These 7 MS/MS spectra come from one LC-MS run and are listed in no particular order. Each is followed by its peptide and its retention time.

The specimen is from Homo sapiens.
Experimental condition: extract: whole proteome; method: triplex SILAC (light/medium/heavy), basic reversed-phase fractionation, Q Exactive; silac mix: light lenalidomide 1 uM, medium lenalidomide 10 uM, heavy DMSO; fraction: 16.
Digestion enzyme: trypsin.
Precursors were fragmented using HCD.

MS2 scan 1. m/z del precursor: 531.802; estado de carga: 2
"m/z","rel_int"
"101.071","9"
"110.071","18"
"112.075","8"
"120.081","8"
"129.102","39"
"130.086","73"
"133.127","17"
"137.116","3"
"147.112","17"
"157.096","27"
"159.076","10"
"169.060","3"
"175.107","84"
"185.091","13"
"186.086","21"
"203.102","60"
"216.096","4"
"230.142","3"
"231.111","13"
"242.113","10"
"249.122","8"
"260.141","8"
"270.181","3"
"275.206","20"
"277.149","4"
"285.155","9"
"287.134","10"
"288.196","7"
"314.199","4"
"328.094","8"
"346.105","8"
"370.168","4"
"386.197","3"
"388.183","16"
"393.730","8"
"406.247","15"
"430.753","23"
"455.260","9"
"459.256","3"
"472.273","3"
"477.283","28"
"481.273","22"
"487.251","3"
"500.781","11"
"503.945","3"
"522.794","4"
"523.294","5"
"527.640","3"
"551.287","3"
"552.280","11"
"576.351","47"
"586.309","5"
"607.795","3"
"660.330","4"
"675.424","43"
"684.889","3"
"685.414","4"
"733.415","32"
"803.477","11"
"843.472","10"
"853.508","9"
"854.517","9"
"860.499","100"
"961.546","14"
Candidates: {"TTGQVVAMKK": 0.99}
Annotated peaks: imm. Q 101.071; y1-H2O 129.102; y1-NH3 130.086; y1 147.112; internal TG 159.076; a2 175.107; b2-H2O 185.091; internal GQ 186.086; b2 203.102; b3-H2O 242.113; internal MK 260.141; internal VVA 270.181; y2 275.206; internal GQV 285.155; internal TGQ 287.134; b4-H2O 370.168; b4 388.183; y7-NH3++ 393.730; y3 406.247; y8++ 430.753; a5 459.256; y9-H2O++ 472.273; y4 477.283; y9++ 481.273; b5 487.251; parent-H2O++ 522.794; parent-H2O++ isotope 523.294; y5 576.351; y6 675.424; y7 803.477; y8-NH3 843.472; y8 860.499; y9 961.546
RT (min): 16.9

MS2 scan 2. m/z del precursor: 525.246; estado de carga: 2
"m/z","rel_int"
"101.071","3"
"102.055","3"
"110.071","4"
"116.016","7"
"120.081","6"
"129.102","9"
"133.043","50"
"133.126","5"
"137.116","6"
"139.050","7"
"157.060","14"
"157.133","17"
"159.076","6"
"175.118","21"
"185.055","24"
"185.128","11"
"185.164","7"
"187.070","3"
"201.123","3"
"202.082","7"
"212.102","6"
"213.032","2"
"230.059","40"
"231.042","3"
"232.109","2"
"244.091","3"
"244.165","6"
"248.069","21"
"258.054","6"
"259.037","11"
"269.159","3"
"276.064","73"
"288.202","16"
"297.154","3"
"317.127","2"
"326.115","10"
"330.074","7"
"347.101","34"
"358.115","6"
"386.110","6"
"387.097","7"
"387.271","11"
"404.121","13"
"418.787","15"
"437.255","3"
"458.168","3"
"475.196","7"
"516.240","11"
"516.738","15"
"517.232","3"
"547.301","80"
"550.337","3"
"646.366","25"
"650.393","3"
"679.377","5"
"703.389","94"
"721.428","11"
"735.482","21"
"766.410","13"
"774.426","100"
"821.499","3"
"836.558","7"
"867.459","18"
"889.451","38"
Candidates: {"C[+57.0215]DAGVC[+57.0215]VLR": 0.99}
Annotated peaks: a1 133.043; internal DA-CO 159.076; y1 175.118; internal DA 187.070; internal DAG 244.091; a2 248.069; b2-H2O 258.054; b2 276.064; y2 288.202; internal GVC[+57.0215] 317.127; b3 347.101; b4-H2O 386.110; y3 387.271; b4 404.121; parent-H2O++ 516.240; y4 547.301; y5 646.366; y6 703.389; y7 774.426; y8 889.451
RT (min): 36.1

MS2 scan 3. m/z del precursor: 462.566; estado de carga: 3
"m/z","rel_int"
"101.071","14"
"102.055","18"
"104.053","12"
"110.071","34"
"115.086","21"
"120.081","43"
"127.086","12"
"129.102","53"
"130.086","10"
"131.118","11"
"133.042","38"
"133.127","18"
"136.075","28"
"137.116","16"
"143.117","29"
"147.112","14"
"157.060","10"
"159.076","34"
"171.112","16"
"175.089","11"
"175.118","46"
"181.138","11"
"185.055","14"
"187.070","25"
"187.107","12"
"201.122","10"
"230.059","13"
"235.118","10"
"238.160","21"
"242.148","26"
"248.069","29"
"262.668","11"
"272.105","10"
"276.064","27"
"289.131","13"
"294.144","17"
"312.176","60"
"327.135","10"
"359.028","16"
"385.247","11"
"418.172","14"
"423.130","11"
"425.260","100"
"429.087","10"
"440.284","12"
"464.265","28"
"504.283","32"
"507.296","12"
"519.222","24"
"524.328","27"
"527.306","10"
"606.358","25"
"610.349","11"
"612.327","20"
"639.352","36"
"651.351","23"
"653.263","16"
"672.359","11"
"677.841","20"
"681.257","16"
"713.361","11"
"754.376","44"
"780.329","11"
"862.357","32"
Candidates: {"C[+57.0215]KETLDDVLHR": 0.98}
Annotated peaks: imm. E 102.055; imm. H 110.071; a1 133.042; y1 175.118; y4++ 262.668; b2-NH3 272.105; b2 289.131; y2 312.176; b3 418.172; y3 425.260; y4-NH3 507.296; b4 519.222; y4 524.328; y5 639.352; y6 754.376; b7 862.357
RT (min): 36.0

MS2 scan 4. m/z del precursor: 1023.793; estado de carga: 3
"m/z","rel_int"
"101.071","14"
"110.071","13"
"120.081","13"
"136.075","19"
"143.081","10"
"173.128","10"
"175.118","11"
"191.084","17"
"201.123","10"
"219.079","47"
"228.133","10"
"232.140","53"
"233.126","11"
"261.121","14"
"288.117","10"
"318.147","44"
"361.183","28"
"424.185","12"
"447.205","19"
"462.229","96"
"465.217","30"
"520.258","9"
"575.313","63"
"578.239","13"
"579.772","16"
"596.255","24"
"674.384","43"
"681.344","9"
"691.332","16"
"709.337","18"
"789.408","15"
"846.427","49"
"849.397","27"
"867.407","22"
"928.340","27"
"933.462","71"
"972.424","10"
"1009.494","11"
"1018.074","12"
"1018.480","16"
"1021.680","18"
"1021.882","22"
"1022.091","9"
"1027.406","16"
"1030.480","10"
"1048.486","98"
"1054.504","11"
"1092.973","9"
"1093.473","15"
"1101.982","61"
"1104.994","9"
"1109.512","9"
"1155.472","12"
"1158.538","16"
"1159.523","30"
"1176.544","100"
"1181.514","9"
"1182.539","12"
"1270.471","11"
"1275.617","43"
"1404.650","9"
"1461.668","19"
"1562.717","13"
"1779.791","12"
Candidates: {"SMVFMLGTPYYGC[+57.0215]TGEVQDSGDVITEGR": 0.99}
Annotated peaks: imm. Q 101.071; imm. F 120.081; imm. Y 136.075; y1 175.118; a2 191.084; b2 219.079; internal VQ 228.133; y2 232.140; internal PY-CO 233.126; internal PY 261.121; internal TGE 288.117; b3 318.147; y3 361.183; internal PYY 424.185; b4-H2O 447.205; y4 462.229; b4 465.217; y5 575.313; b5-H2O 578.239; y11-H2O++ 579.772; b5 596.255; y6 674.384; a6 681.344; b6-H2O 691.332; b6 709.337; y7 789.408; y8 846.427; b8-H2O 849.397; b8 867.407; y9 933.462; y10-H2O 1030.480; y10 1048.486; y20-H2O++ 1092.973; y20-NH3++ 1093.473; y20++ 1101.982; b10-H2O 1109.512; y11-H2O 1158.538; y11-NH3 1159.523; y11 1176.544; y12 1275.617; y13 1404.650; y14 1461.668; y15 1562.717; y17 1779.791
RT (min): 86.5

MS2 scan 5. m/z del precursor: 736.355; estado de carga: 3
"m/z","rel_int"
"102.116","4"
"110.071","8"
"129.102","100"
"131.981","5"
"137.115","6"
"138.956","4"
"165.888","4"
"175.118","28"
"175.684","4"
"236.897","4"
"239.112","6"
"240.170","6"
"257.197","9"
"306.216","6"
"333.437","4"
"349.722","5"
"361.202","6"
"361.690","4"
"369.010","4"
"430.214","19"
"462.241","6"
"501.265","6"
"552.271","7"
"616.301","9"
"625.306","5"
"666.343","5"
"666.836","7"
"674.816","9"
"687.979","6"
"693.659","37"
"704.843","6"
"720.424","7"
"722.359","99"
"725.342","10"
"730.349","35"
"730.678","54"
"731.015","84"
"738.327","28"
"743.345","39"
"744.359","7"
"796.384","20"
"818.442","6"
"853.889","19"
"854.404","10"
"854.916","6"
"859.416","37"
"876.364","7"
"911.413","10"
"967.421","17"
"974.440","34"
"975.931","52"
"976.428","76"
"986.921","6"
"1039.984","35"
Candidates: {"KKEDDMETKKDHPYTWR": 0.99}
Annotated peaks: imm. H 110.071; b2++ 129.102; y1 175.118; b2-NH3 240.170; b2 257.197; y2 361.202; y5++ 361.690; y6++ 430.214; y3 462.241; b4 501.265; b5 616.301; y4 625.306; y10++ 666.343; b11++ 674.816; y16+++ 693.659; y5 722.359; parent-H2O+++ 730.349; parent-NH3+++ 730.678; parent-NH3+++ isotope 731.015; b12++ 743.345; y12++ 796.384; y13++ 853.889; y6 859.416; b7 876.364; y14++ 911.413; y15-NH3++ 967.421; y7 974.440; y15++ 975.931; y15++ isotope 976.428; y16++ 1039.984
RT (min): 19.3

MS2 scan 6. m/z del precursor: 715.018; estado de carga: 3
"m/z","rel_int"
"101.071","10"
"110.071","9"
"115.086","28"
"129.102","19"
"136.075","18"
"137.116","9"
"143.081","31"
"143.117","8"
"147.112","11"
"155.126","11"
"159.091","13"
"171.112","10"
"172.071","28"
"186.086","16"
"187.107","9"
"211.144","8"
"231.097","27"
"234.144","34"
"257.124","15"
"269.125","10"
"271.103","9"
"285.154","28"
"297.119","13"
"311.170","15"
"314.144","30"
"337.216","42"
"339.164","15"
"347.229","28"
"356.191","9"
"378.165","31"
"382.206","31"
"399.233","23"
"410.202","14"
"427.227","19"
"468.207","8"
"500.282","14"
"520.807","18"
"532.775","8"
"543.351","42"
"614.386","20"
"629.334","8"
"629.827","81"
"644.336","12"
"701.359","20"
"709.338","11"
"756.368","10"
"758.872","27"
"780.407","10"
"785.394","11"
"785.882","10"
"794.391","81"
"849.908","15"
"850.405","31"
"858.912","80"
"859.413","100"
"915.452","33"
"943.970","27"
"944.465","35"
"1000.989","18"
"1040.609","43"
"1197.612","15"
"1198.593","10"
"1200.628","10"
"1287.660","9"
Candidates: {"AANGLEADNSC[+57.0215]PNSKAPVLSK": 0.99}
Annotated peaks: a2 115.086; y1-H2O 129.102; b2 143.081; internal GL-CO 143.117; y1 147.112; internal GL 171.112; internal NG 172.071; internal AN 186.086; y2 234.144; b3 257.124; internal NGL 285.154; b4-NH3 297.119; b4 314.144; y3 347.229; internal ANGL 356.191; a5 399.233; b5-NH3 410.202; b5 427.227; y10++ 520.807; y5 543.351; y6 614.386; y12++ 644.336; y13++ 701.359; parent-NH3+++ 709.338; y14++ 758.872; y15-H2O++ 785.394; y15-NH3++ 785.882; y15++ 794.391; y16-H2O++ 849.908; y16-NH3++ 850.405; y16++ 858.912; y16++ isotope 859.413; y17++ 915.452; y18++ 943.970; y18++ isotope 944.465; y19++ 1000.989; y10 1040.609; y11 1200.628; y12 1287.660
RT (min): 34.8

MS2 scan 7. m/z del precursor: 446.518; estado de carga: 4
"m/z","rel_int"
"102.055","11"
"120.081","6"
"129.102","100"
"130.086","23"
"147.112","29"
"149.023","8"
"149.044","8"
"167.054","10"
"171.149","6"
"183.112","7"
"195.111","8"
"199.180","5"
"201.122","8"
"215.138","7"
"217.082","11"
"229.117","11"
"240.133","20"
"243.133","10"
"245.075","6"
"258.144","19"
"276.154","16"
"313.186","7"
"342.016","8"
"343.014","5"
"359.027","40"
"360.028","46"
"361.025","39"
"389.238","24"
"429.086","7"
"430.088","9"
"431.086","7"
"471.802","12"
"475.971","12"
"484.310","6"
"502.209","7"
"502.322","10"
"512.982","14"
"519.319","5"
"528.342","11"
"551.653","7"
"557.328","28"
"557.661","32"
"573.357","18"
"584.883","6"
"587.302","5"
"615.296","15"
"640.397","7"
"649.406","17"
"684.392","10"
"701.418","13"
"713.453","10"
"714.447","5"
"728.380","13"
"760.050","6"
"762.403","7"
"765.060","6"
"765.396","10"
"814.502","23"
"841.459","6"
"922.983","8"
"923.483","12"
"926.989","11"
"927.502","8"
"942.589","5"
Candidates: {"LDEKELLKLQALLEK": 0.99}
Annotated peaks: imm. E 102.055; y1-H2O 129.102; y1-NH3 130.086; y1 147.112; a2 201.122; b2 229.117; y2-H2O 258.144; y2 276.154; internal LQA 313.186; y3 389.238; y8++ 471.802; y12+++ 475.971; y4-H2O 484.310; internal DEKE 502.209; y4 502.322; y9++ 528.342; y14+++ 557.328; y14+++ isotope 557.661; y5 573.357; y10++ 584.883; a5 587.302; b5 615.296; y11-H2O++ 640.397; y11++ 649.406; y6-NH3 684.392; y6 701.418; y12++ 713.453; b6 728.380; y7 814.502; b7 841.459; y8 942.589
RT (min): 78.2